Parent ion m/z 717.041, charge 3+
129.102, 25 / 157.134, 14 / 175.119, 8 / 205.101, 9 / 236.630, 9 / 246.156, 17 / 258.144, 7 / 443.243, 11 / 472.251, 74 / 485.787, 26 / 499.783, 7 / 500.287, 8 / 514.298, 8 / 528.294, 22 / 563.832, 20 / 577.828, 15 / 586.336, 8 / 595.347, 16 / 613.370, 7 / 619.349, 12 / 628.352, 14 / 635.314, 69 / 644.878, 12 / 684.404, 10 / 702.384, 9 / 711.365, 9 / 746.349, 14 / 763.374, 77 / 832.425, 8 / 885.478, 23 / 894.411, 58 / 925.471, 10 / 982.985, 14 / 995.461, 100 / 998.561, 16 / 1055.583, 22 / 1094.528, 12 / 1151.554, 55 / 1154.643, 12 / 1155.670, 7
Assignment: NKKELAGSGIGVTMQYPEAR (confident, 99%)
Modified residues: none; Theoretical neutral mass: 2148.0997 Da; Bonds covered: 13 of 19; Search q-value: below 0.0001; Precursor neutral mass: 2148.101 Da; Stretches of unproven order: N1-E4, G7-G9, P17-E18
Ions assigned: 175.119 = y1, 236.630 = y4++, 246.156 = y2, 258.144 = internal KE, 443.243 = b9++, 472.251 = y4, 499.783 = b10++, 500.287 = b4, 528.294 = b11++, 577.828 = b12++, 613.370 = b5, 619.349 = b13-H2O++, 628.352 = b13++, 635.314 = y5, 684.404 = b6, 711.365 = precursor-NH3+++, 746.349 = y6-NH3, 763.374 = y6, 885.478 = b9, 894.411 = y7, 995.461 = y8, 998.561 = b10, 1055.583 = b11, 1094.528 = y9, 1151.554 = y10, 1154.643 = b12

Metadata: The origin of the sample is Akkermansia muciniphila ATCC BAA-835. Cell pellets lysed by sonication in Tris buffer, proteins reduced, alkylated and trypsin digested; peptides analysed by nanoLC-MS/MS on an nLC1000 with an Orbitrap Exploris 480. The sample: strain: MucT (ATCC BAA-835); material: cells; medium: basal medium; treatment: vehicle control; time: 21 h. Digestion was done with trypsin. Fragmentation was carried out by HCD, with Orbitrap Exploris 480 as the instrument.